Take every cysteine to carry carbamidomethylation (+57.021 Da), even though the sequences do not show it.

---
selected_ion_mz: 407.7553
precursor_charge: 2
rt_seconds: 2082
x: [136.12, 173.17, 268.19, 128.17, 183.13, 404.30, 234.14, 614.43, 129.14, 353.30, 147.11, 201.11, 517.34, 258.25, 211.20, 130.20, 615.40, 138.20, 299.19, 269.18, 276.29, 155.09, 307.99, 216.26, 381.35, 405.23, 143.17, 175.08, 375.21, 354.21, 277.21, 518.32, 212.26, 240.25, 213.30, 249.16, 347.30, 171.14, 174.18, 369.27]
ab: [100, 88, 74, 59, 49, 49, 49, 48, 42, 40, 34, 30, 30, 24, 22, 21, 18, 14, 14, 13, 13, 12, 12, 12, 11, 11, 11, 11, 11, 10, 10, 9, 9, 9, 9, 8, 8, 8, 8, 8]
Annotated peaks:
147.11  y1
173.17  a2
183.13  b2-H2O
201.11  b2
234.14  y2
347.30  y3
404.30  y4
405.23  y4 isotope
517.34  y5
518.32  y5 isotope
614.43  y6
615.40  y6 isotope
Candidates:
#1 VTPLGISK (98%)
PTMs: none; Formula: C37H67N9O11; Precursor error: +0.1 ppm; Cleavages seen: 6 of 7; Measured neutral mass: 813.496 Da

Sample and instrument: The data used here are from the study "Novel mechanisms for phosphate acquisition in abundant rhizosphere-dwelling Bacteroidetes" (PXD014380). The sample was taken from Flavobacterium sp. 316. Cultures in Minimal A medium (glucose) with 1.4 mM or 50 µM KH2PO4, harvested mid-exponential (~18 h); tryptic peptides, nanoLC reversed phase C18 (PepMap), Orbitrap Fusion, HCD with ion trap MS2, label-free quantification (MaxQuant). Sample details: strain: DSM2064 (UW101); treatment: phosphate replete; dose: 1.4 mM KH2PO4; medium: Minimal A medium with glucose. The peptides result from digestion with trypsin. Measurements were performed with Orbitrap Fusion ETD as the instrument. Fragment tolerance: 0.5 m/z.